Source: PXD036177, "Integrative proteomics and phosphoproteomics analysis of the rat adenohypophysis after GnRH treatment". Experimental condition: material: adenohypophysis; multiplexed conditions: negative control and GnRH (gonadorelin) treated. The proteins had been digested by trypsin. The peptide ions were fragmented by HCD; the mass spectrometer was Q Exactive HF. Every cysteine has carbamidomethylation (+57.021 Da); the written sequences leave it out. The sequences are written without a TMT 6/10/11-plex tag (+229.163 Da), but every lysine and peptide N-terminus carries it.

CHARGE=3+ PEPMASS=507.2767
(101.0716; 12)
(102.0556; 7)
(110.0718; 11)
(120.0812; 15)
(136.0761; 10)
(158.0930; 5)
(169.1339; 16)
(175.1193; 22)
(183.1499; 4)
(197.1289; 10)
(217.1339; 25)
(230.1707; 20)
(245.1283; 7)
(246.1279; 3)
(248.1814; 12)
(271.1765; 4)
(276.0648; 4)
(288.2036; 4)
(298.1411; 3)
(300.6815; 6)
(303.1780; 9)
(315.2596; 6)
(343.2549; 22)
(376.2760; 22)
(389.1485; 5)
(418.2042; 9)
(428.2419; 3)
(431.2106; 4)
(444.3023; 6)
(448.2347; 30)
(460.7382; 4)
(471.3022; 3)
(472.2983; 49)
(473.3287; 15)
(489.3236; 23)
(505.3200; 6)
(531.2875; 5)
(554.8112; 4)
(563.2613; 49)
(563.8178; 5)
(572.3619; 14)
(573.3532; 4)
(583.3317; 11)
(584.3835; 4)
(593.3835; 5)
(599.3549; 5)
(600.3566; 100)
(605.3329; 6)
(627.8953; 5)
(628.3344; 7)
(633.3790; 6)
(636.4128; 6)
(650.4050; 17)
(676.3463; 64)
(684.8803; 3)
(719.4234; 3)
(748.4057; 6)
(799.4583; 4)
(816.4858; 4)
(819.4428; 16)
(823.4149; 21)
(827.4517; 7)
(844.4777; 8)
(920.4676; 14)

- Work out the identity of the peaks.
  b3+ = 600.3566; y5+ = 676.3463; y4+ = 563.2613; b2+ = 472.2983; y3+ = 448.2347; int PF-CO = 217.1339; y1+ = 175.1193; b1+ = 343.2549; y6+ = 823.4149; tag ion = 230.1707; immonium F = 120.0812; y7+ = 920.4676; a3+ = 572.3619; immonium Q = 101.0716; b3-NH3+ = 583.3317; b5+ = 844.4777; int PF = 245.1283; b5-NH3+ = 827.4517; immonium E = 102.0556; a1+ = 315.2596; a2+ = 444.3023; y1-NH3+ = 158.0930; int IDC = 389.1485; int DC = 276.0648; y7++ = 460.7382; y2-NH3+ = 271.1765; a5+ = 816.4858; y2+ = 288.2036; y3-NH3+ = 431.2106

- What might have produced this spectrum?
  LEQPFIDCIR
How sure: 0.99

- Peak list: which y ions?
  y1, y2, y3, y4, y5, y6 and y7.